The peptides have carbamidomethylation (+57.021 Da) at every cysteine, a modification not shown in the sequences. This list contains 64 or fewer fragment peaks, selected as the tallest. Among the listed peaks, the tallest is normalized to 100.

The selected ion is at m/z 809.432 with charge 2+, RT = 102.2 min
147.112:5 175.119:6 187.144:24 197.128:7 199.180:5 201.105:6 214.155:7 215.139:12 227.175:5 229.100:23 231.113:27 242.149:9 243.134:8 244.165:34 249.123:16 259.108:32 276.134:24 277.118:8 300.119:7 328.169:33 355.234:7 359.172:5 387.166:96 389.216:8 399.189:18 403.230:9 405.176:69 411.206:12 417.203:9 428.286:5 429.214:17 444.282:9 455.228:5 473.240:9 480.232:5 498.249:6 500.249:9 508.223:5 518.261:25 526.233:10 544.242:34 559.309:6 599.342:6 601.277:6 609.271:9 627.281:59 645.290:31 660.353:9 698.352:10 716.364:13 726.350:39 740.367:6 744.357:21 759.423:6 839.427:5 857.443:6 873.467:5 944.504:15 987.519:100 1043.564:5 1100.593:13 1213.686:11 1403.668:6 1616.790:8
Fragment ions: 147.112: y1; 244.165: y2; 444.282: y4; 559.309: y5; 660.353: y6; 759.423: y7; 987.519: y9; 1100.593: y10; 1213.686: y11; 277.118: b2; 405.176: b3; 518.261: b4; 259.108: b2-H2O; 387.166: b3-H2O; 500.249: b4-H2O; 249.123: a2; 197.128: int. VP; 199.180: int. LL-CO; 201.105: int. PM-CO; 214.155: int. QL-CO; 227.175: int. LL; 229.100: int. PM; 242.149: int. QL; 276.134: int. FQ; 328.169: int. PMV; 355.234: int. QLL; 389.216: int. FQL; 429.214: int. PMVT; 544.242: int. PMVTD; 645.290: int. PMVTDT
Match: EFQLLPMVTDTVPK
Probability: 0.99
Next best: none close
Theoretical neutral mass: 1616.8484 Da; Matched intensity: 62%; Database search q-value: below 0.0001; Observed mass: 1616.849 Da; Residues the ladder does not order: E1-F2, P6-M7, T11-V12

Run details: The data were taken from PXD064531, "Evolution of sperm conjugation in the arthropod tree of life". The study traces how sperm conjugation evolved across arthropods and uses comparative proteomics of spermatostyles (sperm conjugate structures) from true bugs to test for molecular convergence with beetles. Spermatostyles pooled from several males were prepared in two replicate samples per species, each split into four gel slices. Sample conditions: organism: Cuerna striata; material: spermatostyles (pooled from several males); extract: SDS-PAGE gel slice, in-gel tryptic digest; fraction: gel slice 4. Peptides were generated by digestion with trypsin. Data acquired on Orbitrap Fusion Lumos.